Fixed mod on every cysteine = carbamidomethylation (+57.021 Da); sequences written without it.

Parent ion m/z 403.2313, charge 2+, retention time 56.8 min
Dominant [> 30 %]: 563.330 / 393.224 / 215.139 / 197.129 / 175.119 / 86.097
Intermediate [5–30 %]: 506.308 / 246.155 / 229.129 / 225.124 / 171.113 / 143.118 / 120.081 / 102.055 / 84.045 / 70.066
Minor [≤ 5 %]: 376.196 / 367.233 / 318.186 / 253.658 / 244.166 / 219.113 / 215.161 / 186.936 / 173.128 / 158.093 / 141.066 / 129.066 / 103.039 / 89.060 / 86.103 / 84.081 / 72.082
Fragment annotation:
| m/z | ion |
|---|---|
| 175.119 | y1 +R |
| 246.155 | y2 +A |
| 393.224 | y3 +F |
| 506.308 | y4 +L |
| 253.658 | y4^2+ |
| 563.330 | y5 +G |
| 158.093 | y1-17 |
| 229.129 | y2-17 |
| 376.196 | y3-17 |
| 225.124 | b2-18 |
| 102.055 | a1 |
| 215.139 | a2 |
| 143.118 | int. LG-28 |
| 171.113 | int. LG |
| 219.113 | int. FA |
| 84.045 | imm. E-18 |
| 86.097 | imm. L/I |
| 120.081 | imm. F |
Possible identities:
- ELGLFAR (prob. 99%)
Elemental formula: C37H60N10O10
Calculated monoisotopic mass: 804.4494 Da
Precursor mass error: -1.7 ppm
Backbone bonds with an ion: 5 of 6
From protein: Uncharacterized protein (DPMN_037743, A0A9D4RPH0)
Species: Dreissena polymorpha
Measured neutral mass: 804.448 Da
Residues the ladder does not order: E1-L2

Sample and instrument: Organism of origin: Dreissena polymorpha. The study looks for immune proteins of the zebra mussel Dreissena polymorpha by exposing pooled hemolymph ex vivo for 4 h to the protozoan Cryptosporidium parvum or to RNA poly I:C (a virus mimic), against unexposed controls. Hemocytes and plasma were analysed separately by label-free shotgun proteomics, with five replicates per condition and compartment. The enzyme used for digestion was trypsin. The mass spectrometer was Q Exactive HF.